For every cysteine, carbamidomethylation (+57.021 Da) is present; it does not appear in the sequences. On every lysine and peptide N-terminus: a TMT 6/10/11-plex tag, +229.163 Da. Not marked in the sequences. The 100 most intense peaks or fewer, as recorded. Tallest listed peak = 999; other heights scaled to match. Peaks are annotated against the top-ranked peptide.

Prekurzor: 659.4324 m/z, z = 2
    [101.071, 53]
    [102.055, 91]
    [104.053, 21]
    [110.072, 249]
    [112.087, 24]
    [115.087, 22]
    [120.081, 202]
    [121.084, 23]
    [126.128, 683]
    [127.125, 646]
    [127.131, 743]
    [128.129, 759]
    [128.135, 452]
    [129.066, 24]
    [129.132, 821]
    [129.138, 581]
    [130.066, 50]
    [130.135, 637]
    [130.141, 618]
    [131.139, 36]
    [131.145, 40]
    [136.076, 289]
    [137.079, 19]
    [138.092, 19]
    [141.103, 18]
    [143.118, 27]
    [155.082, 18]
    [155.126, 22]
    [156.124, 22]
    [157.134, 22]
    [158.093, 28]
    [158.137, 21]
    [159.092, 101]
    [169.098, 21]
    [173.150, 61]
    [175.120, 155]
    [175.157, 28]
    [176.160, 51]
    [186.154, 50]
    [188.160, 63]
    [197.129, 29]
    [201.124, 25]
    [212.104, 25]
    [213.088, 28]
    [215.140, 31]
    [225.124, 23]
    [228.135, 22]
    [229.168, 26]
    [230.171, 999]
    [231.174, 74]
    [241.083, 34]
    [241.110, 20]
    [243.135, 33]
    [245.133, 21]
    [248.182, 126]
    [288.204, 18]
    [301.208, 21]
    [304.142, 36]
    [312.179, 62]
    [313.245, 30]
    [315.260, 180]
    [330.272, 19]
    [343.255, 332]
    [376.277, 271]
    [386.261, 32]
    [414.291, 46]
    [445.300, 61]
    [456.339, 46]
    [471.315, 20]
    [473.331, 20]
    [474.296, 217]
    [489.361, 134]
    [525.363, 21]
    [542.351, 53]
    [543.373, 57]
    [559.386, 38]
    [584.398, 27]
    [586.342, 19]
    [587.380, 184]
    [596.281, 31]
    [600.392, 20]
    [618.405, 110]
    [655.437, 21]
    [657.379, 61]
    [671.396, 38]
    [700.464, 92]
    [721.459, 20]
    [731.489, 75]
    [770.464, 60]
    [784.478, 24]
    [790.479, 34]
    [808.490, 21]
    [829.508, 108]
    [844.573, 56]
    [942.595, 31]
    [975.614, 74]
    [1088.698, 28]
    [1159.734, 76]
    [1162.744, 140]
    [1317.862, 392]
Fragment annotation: imm. E at 102.06, imm. M at 104.05, tag reporter at 126.13, tag reporter at 127.13, tag reporter at 127.13, tag reporter at 128.13, tag reporter at 128.14, tag reporter at 129.13, tag reporter at 129.14, tag reporter at 130.14, tag reporter at 130.14, tag reporter at 131.14, tag reporter at 131.15, cleaved tag at 230.17, cleaved tag 13C at 231.17, a1 at 315.26, b1 at 343.26, y1 at 376.28, b2 at 474.30, y2 at 489.36, a3 at 559.39, b3 at 587.38, y3-H2O at 600.39, y3 at 618.41, b4 at 700.46, y4 at 731.49, b5 at 829.51, y5 at 844.57, b6 at 942.60, y6 at 975.61, parent at 1317.86
Shortlist:
1. LMLIELK (prob. 0.99)
PTMs: only the fixed ones; Error: -0.4 ppm; Explained intensity: 74%; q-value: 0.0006; Protein match: Nesprin-2 (SYNE2, Q8WXH0); Position in protein: 2156-2162; Protein's organism: Homo sapiens; Order not fixed by the main ion series: none

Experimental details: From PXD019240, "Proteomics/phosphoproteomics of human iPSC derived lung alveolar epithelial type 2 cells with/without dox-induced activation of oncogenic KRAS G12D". The analysed material came from Homo sapiens. Sample conditions: strain: iPSC line with NKX2-1 GFP and SFTPC tdTomato reporters; material: iPSC-derived alveolar epithelial type 2 cells; genotype: doxycycline-inducible KRAS G12D in AAVS1; extract: whole proteome; tmt mix: doxycycline vs vehicle. Protein cleavage by trypsin. Note that the instrument was Q Exactive HF-X. The software merged each recognised isotope cluster into one peak at charge 1.